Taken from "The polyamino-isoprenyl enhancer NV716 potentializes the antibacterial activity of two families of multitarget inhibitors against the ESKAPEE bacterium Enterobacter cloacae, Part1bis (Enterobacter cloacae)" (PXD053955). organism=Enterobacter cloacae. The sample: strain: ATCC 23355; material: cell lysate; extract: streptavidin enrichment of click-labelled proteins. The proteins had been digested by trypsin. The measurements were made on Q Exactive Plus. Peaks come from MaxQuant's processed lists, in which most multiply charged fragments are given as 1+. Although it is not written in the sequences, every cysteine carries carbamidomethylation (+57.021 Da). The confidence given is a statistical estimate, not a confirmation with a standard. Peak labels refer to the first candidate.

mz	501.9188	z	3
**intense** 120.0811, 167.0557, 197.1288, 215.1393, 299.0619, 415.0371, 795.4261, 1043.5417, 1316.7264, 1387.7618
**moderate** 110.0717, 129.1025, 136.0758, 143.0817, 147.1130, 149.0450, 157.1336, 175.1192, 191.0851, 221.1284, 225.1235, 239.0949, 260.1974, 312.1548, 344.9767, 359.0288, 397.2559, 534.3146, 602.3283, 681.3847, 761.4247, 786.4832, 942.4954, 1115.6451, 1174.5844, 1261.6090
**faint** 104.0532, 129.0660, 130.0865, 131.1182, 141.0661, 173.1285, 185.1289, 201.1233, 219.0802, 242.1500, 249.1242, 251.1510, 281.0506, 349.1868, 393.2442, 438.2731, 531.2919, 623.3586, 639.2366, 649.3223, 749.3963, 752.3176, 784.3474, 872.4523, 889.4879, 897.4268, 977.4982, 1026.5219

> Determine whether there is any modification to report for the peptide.
The answer is no.

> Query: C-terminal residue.
K (lysine).

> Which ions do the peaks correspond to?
{"147.1130": "y1", "260.1974": "y2", "397.2559": "y3", "534.3146": "y4", "681.3847": "y5", "795.4261": "y6", "942.4954": "y7", "1043.5417": "y8", "1174.5844": "y9", "1261.6090": "y10", "129.1025": "y1-H2O", "130.0865": "y1-NH3", "1026.5219": "y8-NH3", "225.1235": "b2-H2O", "312.1548": "b3-H2O", "215.1393": "a2", "104.0532": "immonium M", "110.0717": "immonium H", "120.0811": "immonium F"}

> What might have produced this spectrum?
- ELSMTFNFHHLK (very high)